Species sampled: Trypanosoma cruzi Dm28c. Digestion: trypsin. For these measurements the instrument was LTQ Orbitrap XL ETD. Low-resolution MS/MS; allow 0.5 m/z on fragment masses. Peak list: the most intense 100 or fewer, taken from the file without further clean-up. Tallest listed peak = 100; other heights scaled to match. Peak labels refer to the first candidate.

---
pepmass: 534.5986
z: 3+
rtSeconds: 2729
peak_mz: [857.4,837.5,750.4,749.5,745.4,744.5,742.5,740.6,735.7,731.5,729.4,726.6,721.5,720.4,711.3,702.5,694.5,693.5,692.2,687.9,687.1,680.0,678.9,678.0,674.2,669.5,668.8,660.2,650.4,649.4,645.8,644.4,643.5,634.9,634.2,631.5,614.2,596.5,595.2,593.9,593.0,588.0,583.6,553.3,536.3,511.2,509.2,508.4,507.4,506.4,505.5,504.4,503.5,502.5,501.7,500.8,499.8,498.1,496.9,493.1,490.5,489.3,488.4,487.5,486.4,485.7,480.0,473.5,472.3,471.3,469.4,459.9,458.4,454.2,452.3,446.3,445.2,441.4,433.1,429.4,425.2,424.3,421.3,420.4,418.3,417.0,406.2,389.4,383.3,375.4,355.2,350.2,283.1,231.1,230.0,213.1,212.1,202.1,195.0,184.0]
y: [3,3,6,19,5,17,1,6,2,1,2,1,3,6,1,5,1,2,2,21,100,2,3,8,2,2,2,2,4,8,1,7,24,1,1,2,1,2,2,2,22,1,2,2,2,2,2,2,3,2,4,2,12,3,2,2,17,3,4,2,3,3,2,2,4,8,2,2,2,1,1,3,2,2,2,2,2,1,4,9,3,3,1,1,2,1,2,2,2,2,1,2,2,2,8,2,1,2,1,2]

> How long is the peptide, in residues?
Peptide length = 14 residues.

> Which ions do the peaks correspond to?
  687.1 y12++
  643.5 y11++
  593.0 y10++
  744.5 y13++
  429.4 y7++ or y11+++
  230.0 b2
  649.4 y5
  720.4 y6
  650.4 y5 isotope
  857.4 y7
  721.5 y6 isotope
  202.1 a2
  213.1 b2-NH3

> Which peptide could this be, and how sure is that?
NDSTDVLHAPYLEK
Probability: 99%
Competing matches: none in contention

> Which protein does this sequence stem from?
Flagellar attachment zone protein 1 conserved domain-containing protein (TCDM_05004, V5AZQ0), residues 614 to 627.

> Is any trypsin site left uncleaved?
Count: 0.

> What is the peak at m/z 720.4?
m/z: 720.4 | Ion: y6 | Description: the last 6 residues (APYLEK), charge 1+

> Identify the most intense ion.
m/z 687.1, ion y12++, the last 12 residues (STDVLHAPYLEK), charge 2+.